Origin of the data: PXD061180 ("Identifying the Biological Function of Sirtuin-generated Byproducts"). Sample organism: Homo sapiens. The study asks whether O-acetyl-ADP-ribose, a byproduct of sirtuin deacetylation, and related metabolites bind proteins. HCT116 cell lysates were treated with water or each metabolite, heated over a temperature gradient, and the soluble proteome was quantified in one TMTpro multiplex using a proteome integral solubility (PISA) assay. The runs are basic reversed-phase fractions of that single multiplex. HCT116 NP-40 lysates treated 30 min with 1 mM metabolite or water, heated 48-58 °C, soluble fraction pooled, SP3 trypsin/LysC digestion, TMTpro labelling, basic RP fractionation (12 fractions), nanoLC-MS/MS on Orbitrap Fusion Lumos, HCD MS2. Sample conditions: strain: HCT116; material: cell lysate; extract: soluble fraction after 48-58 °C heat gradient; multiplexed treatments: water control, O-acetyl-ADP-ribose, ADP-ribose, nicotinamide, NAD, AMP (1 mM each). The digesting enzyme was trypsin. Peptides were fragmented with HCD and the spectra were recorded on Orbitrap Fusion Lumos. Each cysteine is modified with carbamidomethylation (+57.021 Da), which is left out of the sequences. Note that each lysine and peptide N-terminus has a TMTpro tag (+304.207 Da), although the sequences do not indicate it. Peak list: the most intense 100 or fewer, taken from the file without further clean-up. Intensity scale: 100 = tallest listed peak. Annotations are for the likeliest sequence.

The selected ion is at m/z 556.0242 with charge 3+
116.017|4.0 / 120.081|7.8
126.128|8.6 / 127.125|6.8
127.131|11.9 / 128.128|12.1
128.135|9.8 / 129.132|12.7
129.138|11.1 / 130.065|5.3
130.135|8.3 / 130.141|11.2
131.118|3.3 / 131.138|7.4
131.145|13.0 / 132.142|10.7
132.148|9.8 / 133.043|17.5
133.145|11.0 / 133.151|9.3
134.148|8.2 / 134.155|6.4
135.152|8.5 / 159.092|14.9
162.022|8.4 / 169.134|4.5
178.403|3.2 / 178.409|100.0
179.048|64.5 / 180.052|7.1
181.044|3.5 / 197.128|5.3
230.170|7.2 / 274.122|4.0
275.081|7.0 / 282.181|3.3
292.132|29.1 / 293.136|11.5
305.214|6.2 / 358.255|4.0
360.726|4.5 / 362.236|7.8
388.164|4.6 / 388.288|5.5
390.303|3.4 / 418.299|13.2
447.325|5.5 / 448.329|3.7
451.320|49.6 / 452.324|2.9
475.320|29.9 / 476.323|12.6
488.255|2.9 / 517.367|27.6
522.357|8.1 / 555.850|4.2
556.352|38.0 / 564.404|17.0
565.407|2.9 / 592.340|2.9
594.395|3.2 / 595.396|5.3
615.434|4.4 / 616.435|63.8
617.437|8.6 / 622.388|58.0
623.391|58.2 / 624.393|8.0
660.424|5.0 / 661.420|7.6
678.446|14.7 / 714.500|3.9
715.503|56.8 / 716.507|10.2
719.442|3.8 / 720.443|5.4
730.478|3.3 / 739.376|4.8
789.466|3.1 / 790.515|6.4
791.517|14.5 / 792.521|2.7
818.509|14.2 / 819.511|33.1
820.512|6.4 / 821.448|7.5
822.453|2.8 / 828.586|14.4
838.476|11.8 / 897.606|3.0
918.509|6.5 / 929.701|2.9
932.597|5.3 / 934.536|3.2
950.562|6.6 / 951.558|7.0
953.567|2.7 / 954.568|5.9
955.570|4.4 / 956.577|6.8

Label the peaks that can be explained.
451.320: y1 +K, 564.404: y2 +L, 678.446: y3 +N, 838.476: y4 +C, 951.558: y5 +L, 418.299: b1 +L, 517.367: b2 +V, 616.435: b3 +V, 715.503: b4 +V, 828.586: b5 +L, 661.420: y3-NH3, 821.448: y4-NH3, 934.536: y5-NH3, 390.303: a1, 388.164: internal LCN, 133.043: imm C(cam), 305.214: cleaved tag, 126.128: reporter, 127.125: reporter, 127.131: reporter, 128.128: reporter, 128.135: reporter, 129.132: reporter, 129.138: reporter, 130.135: reporter, 130.141: reporter, 131.138: reporter, 131.145: reporter, 132.142: reporter, 132.148: reporter, 133.145: reporter, 133.151: reporter, 134.148: reporter, 134.155: reporter, 135.152: reporter, 452.324: y1 13C, 565.407: y2 13C, 617.437: b3 13C, 716.507: b4 13C, 822.453: y4-NH3 13C

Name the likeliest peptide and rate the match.
LVVVLCNLK
Certainty: 99%

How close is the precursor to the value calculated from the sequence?
We calculate m/z 556.0242, so the error is 0.0 ppm.